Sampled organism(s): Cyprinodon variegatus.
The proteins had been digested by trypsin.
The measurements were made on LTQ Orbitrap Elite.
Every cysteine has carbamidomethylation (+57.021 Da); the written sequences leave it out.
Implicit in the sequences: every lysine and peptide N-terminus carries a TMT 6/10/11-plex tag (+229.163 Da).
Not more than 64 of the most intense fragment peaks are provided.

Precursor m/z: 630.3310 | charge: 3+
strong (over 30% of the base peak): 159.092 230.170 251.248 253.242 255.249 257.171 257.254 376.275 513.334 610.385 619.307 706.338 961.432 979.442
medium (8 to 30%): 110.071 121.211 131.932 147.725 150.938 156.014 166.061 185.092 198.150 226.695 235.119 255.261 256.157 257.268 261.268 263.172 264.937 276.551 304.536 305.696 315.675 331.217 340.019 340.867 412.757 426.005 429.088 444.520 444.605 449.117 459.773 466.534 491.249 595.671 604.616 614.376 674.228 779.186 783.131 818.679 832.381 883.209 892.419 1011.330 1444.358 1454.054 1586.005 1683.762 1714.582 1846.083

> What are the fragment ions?
376.275 (y_1 +K), 513.334 (y_2 +H), 257.171 (y_2 2+), 610.385 (y_3 +P), 305.696 (y_3 2+), 331.217 (b_1 +T), 491.249 (b_2 +C), 619.307 (b_3 +Q), 706.338 (b_4 +S), 892.419 (b_5 +W), 979.442 (b_6 +S), 961.432 (b_6-H2O), 110.071 (immonium H), 159.092 (immonium W), 230.170 (intact tag)

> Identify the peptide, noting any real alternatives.
  TCQSWSAQTPHK (confidence 99%)

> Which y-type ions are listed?
y1, y2 and y3.

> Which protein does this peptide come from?
Plasminogen (A0A3Q2D697), residues 295 to 306.

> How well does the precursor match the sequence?
The m/z should be 630.3295 in theory, so the error is +2.4 ppm.

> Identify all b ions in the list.
b1, b2, b3, b4, b5 and b6.